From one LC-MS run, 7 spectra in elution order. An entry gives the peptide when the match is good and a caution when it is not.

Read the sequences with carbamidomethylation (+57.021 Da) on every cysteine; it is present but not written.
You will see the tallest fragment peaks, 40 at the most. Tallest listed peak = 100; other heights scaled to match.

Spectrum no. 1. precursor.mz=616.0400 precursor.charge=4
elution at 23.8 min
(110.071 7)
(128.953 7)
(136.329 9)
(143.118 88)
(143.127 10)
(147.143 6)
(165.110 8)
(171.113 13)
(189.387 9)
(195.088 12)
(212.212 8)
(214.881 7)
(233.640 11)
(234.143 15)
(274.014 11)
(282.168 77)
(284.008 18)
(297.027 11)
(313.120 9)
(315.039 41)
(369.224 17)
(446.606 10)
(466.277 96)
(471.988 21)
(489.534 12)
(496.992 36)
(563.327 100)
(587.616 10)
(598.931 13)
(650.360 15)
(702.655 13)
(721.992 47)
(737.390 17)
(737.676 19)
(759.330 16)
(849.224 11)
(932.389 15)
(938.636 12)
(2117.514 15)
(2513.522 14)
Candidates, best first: {"GIQGHQASEKDMM[+15.9949]HSASSPPPPR": 0.45, "GIQGHQASEKDM[+15.9949]MHSASSPPPPR": 0.40}
Positional isomers that this scan does not fully resolve.
Peaks accounted for (best match): 110.071 (imm. H) | 143.118 (a(2)) | 171.113 (b(2)) | 195.088 (GH internal) | 233.640 (y(4)++) | 282.168 (y(5)++) | 369.224 (y(3)) | 466.277 (y(4)) | 563.327 (y(5)) | 650.360 (y(6)) | 702.655 (y(19)+++) | 737.390 (y(7))

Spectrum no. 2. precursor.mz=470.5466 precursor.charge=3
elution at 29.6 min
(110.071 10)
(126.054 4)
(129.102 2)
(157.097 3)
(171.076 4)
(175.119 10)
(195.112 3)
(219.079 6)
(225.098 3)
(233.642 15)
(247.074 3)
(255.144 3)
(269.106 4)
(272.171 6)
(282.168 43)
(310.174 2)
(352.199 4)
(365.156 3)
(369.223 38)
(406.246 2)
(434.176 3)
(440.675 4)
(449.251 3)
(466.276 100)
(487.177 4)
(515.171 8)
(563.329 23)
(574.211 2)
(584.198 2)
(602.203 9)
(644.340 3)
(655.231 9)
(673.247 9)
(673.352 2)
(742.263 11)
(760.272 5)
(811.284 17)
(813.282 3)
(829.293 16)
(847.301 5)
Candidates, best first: {"DMMHSASSPPPPR": 0.99}
Peaks accounted for: 110.071 (imm. H) | 175.119 (y(1)) | 195.112 (PP internal) | 219.079 (a(2)) | 225.098 (HS internal) | 233.642 (y(4)++) | 247.074 (b(2)) | 255.144 (y(2)-NH3) | 269.106 (MH internal) | 272.171 (y(2)) | 282.168 (y(5)++) | 352.199 (y(3)-NH3) | 369.223 (y(3)) | 449.251 (y(4)-NH3) | 466.276 (y(4)) | 487.177 (a(4)) | 515.171 (b(4)) | 563.329 (y(5)) | 574.211 (a(5)) | 584.198 (b(5)-H2O) | 602.203 (b(5)) | 655.231 (b(6)-H2O) | 673.247 (b(6)) | 742.263 (b(7)-H2O) | 760.272 (b(7)) | 829.293 (b(8)-H2O) | 847.301 (b(8))

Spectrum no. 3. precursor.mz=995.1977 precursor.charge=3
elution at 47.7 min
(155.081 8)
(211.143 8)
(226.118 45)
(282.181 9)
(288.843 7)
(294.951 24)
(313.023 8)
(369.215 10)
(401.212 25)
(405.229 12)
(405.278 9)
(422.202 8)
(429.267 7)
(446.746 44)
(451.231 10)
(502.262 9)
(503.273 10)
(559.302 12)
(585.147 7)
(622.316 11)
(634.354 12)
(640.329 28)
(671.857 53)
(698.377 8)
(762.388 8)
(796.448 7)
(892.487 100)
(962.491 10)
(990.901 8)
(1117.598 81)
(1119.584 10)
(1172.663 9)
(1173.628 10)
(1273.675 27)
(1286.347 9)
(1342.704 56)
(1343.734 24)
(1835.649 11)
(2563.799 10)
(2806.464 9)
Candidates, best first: {"LSPGPSTPPGAPTLPLASPGAPQPPPVTPER": 0.90}
Peaks accounted for: 155.081 (PG internal) | 211.143 (LP internal) | 226.118 (PQ internal) | 282.181 (PLA internal) | 369.215 (PLAS internal) | 401.212 (y(3)) | 446.746 (y(8)++) | 451.231 (PGAPQ internal) | 502.262 (y(4)) | 559.302 (y(10)++) | 622.316 (b(7)-H2O) | 640.329 (b(7)) | 671.857 (y(13)++) | 698.377 (y(6)) | 892.487 (y(8)) | 962.491 (b(11)) | 1117.598 (y(10)) | 1273.675 (b(14)) | 1342.704 (y(13))

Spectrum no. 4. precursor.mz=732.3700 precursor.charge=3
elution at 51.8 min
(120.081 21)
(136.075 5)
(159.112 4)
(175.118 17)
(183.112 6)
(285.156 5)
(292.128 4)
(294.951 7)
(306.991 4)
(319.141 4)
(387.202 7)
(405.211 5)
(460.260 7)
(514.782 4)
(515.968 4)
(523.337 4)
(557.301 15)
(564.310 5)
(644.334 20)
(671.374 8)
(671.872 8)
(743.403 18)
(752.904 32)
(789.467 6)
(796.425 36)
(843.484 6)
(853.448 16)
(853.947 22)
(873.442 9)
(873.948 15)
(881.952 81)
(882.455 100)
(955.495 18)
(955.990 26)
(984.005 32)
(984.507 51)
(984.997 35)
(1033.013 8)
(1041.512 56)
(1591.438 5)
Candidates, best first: {"LN[+0.9840]GFGNSYTLVVSGPLDRER": 0.60, "LNGFGN[+0.9840]SYTLVVSGPLDRER": 0.35}
Positional isomers that this scan does not fully resolve.
Peaks accounted for (best match): 120.081 (imm. F) | 136.075 (imm. Y) | 175.118 (y(1)) | 319.141 (FGN internal) | 460.260 (y(3)) | 514.782 (y(9)++) | 564.310 (y(10)++) | 671.374 (y(12)++) | 671.872 (y(12)++ M+1) | 752.904 (y(13)++) | 796.425 (y(14)++) | 853.448 (y(15)++) | 853.947 (y(15)++ M+1) | 873.442 (y(16)-NH3++) | 873.948 (y(16)-NH3++ M+1) | 881.952 (y(16)++) | 882.455 (y(16)++ M+1) | 955.495 (y(17)++) | 955.990 (y(17)++ M+1) | 984.005 (y(18)++) | 984.507 (y(18)++ M+1) | 1033.013 (y(19)-NH3++) | 1041.512 (y(19)++)

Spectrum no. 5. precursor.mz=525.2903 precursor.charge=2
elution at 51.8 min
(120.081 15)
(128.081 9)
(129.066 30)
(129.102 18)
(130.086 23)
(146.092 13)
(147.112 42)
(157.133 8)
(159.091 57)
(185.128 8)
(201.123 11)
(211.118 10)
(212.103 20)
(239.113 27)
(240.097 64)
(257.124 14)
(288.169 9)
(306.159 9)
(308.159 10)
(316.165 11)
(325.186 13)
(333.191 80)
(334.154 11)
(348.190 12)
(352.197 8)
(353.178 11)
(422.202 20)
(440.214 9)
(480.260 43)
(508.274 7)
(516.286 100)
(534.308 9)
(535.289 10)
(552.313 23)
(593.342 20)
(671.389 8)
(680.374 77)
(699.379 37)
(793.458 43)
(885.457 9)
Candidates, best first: {"QQISLFWK": 0.99}
Peaks accounted for: 120.081 (imm. F) | 129.102 (y(1)-H2O) | 130.086 (y(1)-NH3) | 147.112 (y(1)) | 159.091 (imm. W) | 201.123 (IS internal) | 239.113 (b(2)-H2O) | 240.097 (b(2)-NH3) | 257.124 (b(2)) | 306.159 (FW-CO internal) | 316.165 (y(2)-NH3) | 333.191 (y(2)) | 334.154 (FW internal) | 348.190 (SLF internal) | 352.197 (b(3)-H2O) | 353.178 (b(3)-NH3) | 440.214 (b(4)-NH3) | 480.260 (y(3)) | 516.286 (parent-H2O++) | 552.313 (b(5)-H2O) | 593.342 (y(4)) | 680.374 (y(5)) | 699.379 (b(6)-H2O) | 793.458 (y(6)) | 885.457 (b(7)-H2O)

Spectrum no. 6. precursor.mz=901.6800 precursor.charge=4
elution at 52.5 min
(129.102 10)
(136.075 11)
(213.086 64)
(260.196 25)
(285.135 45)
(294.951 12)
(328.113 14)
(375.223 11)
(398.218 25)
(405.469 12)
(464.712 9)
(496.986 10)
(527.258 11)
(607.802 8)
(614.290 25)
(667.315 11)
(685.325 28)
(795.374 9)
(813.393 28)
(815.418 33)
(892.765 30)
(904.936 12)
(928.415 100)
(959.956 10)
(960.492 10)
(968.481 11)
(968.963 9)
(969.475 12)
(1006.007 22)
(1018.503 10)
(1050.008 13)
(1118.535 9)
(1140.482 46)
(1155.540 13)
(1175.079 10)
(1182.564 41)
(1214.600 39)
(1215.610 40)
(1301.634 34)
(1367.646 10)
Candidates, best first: {"FHIESAQDPDVGANSVQTYELSPSEHFELDLK isolated at M+1": 0.90}
Peaks accounted for: 129.102 (y(1)-H2O) | 136.075 (imm. Y) | 213.086 (DP internal) | 260.196 (y(2)) | 285.135 (b(2)) | 328.113 (DPD internal) | 375.223 (y(3)) | 398.218 (b(3)) | 464.712 (b(8)++) | 527.258 (b(4)) | 607.802 (y(10)++) | 614.290 (b(5)) | 667.315 (b(6)-H2O) | 685.325 (b(6)) | 795.374 (b(7)-H2O) | 813.393 (b(7)) | 928.415 (b(8)) | 959.956 (y(16)-NH3++) | 968.481 (y(16)++) | 1118.535 (y(19)++) | 1140.482 (b(10)) | 1182.564 (y(21)++) | 1214.600 (y(10)) | 1215.610 (y(10) M+1) | 1301.634 (y(11)) | 1367.646 (b(13))

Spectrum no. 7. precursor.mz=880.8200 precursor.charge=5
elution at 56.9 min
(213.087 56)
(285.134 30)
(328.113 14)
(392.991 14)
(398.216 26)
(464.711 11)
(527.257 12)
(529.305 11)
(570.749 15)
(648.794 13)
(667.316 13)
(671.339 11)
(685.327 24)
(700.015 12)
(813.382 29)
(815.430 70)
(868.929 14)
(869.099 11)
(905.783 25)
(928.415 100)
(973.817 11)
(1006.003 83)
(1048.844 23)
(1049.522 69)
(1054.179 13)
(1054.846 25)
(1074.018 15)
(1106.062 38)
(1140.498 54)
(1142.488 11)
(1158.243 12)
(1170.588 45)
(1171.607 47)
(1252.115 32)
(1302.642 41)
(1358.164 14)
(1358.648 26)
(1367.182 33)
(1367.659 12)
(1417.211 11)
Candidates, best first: {"FHIESAQDPDVGANSVQ[+0.9840]TYELSPSEHFELDLKPLQENSK": 0.40, "FHIESAQDPDVGAN[+0.9840]SVQTYELSPSEHFELDLKPLQENSK": 0.40, "FHIESAQDPDVGANSVQTYELSPSEHFELDLKPLQENSK isolated at M+1": 0.10}
Peaks accounted for (best match): 213.087 (DP internal) | 285.134 (b(2)) | 328.113 (DPD internal) | 398.216 (b(3)) | 464.711 (b(8)++) | 527.257 (b(4)) | 570.749 (b(10)++) | 648.794 (b(12)++) | 667.316 (b(6)-H2O) | 685.327 (b(6)) | 700.015 (y(18)+++) | 813.382 (b(7)) | 815.430 (y(7)) | 928.415 (b(8)) | 973.817 (y(25)+++) | 1006.003 (y(17)++) | 1049.522 (y(18)++) | 1106.062 (y(19)++) | 1140.498 (b(10)) | 1158.243 (y(31)+++) | 1170.588 (y(20)++) | 1252.115 (y(21)++) | 1302.642 (y(22)++) | 1358.164 (y(23)-H2O++) | 1358.648 (y(23)-NH3++) | 1367.182 (y(23)++)

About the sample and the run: Species of origin: Homo sapiens. Proteins were proteolysed with trypsin. Peptide fragmentation: HCD.